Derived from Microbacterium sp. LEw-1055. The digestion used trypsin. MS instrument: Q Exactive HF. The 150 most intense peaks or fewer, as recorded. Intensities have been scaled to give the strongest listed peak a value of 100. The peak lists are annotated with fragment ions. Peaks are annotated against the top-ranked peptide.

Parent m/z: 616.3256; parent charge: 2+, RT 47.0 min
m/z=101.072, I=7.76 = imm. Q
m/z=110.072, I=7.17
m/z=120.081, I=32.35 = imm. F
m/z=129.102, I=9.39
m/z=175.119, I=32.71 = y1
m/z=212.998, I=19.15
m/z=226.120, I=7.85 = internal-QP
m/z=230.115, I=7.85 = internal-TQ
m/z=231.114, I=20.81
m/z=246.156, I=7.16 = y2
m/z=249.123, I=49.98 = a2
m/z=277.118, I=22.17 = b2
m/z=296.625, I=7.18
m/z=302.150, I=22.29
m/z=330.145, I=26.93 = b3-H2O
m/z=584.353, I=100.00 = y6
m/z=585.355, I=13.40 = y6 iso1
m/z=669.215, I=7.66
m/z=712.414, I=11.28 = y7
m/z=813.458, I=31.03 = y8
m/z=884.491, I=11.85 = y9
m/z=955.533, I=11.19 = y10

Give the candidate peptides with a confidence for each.
EFAATQPLAGAR, 99%

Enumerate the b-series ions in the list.
b2.